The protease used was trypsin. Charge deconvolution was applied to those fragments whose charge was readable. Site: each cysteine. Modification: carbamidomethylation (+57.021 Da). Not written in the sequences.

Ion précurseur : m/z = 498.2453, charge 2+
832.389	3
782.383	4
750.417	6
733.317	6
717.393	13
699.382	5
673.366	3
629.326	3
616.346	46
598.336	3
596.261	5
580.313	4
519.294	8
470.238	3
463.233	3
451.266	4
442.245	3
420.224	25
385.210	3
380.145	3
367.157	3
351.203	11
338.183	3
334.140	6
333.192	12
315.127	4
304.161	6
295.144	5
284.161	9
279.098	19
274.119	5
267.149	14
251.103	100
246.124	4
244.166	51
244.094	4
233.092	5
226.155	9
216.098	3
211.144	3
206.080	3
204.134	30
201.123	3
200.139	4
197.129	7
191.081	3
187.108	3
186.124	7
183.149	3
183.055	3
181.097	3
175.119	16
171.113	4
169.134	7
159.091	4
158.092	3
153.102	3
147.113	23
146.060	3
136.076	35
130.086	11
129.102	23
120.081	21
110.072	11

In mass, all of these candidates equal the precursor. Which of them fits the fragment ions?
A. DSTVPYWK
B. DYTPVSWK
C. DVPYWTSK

The answer is DYTPVSWK, option B. Matched b and y ions: 2 for A, 8 for B and 1 for C.

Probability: 99%
Fragment matches: {"y1-H2O": 129.10, "y1-NH3": 130.09, "Imm-Y": 136.08, "y1": 147.11, "Imm-W": 159.09, "int(PV-CO)": 169.13, "int(VS)": 187.11, "int(PV)": 197.13, "int(SW-CO)": 246.12, "a2": 251.10, "int(SW)": 274.12, "b2": 279.10, "int(PVS)": 284.16, "y2": 333.19, "b3": 380.15, "int(TPVS)": 385.21, "y3": 420.22, "int(PVSW)": 470.24, "y4": 519.29, "y5-H2O": 598.34, "y5": 616.35, "y6-H2O": 699.38, "y6": 717.39}